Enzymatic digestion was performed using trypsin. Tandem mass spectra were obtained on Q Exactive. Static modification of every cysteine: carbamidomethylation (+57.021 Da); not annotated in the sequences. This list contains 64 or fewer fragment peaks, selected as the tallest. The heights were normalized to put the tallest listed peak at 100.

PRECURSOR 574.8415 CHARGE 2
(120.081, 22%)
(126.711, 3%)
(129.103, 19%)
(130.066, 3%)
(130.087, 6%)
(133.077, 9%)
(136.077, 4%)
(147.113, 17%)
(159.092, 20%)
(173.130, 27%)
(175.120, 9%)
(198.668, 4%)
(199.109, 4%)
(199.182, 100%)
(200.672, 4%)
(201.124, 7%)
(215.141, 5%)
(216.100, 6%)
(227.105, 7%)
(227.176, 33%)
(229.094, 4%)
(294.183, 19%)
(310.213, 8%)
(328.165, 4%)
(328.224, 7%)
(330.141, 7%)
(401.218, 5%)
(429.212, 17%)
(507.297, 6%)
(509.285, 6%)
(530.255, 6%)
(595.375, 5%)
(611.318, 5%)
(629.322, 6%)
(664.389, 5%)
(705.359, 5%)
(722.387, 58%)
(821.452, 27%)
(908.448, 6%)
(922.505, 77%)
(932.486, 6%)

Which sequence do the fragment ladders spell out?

The uncharged mass of the precursor at m/z 574.8415 (2+) is 1147.668 Da.

The y series goes from the C-terminus, and its starting value is water plus a proton (19.018):
y1 147.113: +128.095 = K
y2 294.183: +147.070 = F
y4 507.297: +213.114 = tentatively G + R, or N + V, order unknown
y6 722.387: +215.090 = tentatively N + T, or Q + S, order unknown
y7 821.452: +99.065 = V
y8 922.505: +101.053 = T
Delta mass, final y ion to intact peptide (MH+): 226.17 = perhaps L/I + L/I

b series (read from the N-terminus; start 1.007, a proton):
b2 227.176: +226.169 = perhaps L/I + L/I
b3 328.224: +101.048 = T

Reading, N- to C-terminus: <gap 226.169>TV<gap 215.090><gap 213.114>FK (unresolved stretches are given as masses).

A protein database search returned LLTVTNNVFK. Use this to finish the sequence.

- LL: calculated 226.168, observed 226.169
- TN: calculated 215.091, observed 215.090
- NV: calculated 213.111, observed 213.114
Total: 1147.660 Da calculated, 1147.668 Da from the precursor.

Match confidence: 99%
Matched peaks:
- imm F, 120.081
- y1-H2O+, 129.103
- y1-NH3+, 130.087
- y1+, 147.113
- int(TV-CO), 173.130
- a2+, 199.182
- int(TV), 201.124
- int(LT), 215.141
- int(TN), 216.100
- b2+, 227.176
- int(NN), 229.094
- y2+, 294.183
- b3-H2O+, 310.213
- int(NNV), 328.165
- b3+, 328.224
- int(TNN), 330.141
- int(VTNN), 429.212
- y4+, 507.297
- y9-H2O++, 509.285
- y6-NH3+, 705.359
- y6+, 722.387
- y7+, 821.452
- y8+, 922.505